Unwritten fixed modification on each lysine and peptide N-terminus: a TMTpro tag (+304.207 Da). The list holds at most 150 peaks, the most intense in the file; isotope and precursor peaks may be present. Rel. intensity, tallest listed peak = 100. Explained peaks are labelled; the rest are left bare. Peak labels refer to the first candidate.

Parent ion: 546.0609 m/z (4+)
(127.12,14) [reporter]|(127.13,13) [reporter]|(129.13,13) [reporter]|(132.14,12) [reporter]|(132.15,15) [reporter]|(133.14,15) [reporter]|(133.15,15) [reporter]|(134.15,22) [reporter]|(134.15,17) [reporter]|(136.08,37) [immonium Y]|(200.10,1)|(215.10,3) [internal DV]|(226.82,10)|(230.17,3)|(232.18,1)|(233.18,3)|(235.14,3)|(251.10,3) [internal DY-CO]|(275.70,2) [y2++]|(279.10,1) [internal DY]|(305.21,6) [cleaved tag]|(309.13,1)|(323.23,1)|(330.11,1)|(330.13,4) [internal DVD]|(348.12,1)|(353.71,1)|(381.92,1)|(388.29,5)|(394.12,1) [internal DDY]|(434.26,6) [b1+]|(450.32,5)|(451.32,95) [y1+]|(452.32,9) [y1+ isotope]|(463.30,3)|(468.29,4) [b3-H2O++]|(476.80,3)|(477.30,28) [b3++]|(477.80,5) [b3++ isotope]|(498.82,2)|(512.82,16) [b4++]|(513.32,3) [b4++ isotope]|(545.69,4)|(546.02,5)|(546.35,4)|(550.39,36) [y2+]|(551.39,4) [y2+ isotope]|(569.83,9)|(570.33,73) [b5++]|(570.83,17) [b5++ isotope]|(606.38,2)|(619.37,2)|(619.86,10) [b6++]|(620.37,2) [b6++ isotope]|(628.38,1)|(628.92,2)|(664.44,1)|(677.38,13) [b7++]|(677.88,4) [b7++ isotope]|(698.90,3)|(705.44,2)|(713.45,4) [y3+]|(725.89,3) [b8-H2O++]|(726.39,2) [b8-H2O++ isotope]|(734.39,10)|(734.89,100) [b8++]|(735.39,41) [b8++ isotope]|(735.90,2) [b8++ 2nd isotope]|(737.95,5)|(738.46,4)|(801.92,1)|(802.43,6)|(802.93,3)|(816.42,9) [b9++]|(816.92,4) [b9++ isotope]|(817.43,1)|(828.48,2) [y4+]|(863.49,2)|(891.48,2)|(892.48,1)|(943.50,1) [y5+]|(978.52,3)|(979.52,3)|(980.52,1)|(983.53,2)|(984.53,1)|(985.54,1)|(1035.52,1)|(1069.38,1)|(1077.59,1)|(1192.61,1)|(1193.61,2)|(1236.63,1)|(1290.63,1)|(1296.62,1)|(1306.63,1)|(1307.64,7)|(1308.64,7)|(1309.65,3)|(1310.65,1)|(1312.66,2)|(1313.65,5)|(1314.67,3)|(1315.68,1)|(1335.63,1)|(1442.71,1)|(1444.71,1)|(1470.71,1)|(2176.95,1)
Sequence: ESKADVDDYVK, 0.99
PTMs: only the fixed ones
Calculated mass: 2180.2146 Da
Backbone bonds with an ion: 9 of 10
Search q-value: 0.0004
Protein: Small ribosomal subunit protein bS1 (rpsA, Q6MP05)
Neutral mass: 2180.214 Da
Order taken from the database: S2-K3

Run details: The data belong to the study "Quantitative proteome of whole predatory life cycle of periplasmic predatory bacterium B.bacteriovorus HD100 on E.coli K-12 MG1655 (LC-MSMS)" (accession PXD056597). Taxonomy: Bdellovibrio bacteriovorus HD100. Sample details: strain: HD100 and K-12 MG1655; material: cell pellet; genotype: wild type; medium: Ca/HEPES buffer. Protease used: trypsin. Run on Orbitrap Fusion Lumos.